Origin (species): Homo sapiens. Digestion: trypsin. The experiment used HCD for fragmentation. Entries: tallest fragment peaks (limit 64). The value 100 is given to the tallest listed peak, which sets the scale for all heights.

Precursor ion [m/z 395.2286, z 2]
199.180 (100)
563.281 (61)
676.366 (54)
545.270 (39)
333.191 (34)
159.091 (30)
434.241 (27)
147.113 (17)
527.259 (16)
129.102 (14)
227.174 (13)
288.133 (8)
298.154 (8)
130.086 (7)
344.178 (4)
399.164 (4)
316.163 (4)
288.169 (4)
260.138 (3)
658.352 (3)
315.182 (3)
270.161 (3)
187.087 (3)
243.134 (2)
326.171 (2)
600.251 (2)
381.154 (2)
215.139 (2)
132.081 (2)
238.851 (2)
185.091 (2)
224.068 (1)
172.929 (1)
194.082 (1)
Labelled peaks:
147.113 → y1 +K
333.191 → y2 +W
434.241 → y3 +T
563.281 → y4 +E
676.366 → y5 +I
227.174 → b2 +II
129.102 → y1-18
130.086 → y1-17
315.182 → y2-18
316.163 → y2-17
545.270 → y4-18
658.352 → y5-18
199.180 → a2
215.139 → IE-28 internal
243.134 → IE internal
260.138 → TW-28 internal
288.133 → TW internal
326.171 → IET-18 internal
344.178 → IET internal
159.091 → immonium W
Match: IIETWK
Posterior probability: 99%
Modified residues: none; Theoretical neutral mass: 788.4432 Da; Cleavages seen: 5 of 5; Protein's organism: Homo sapiens; Measured neutral mass: 788.443 Da; Order taken from the database: none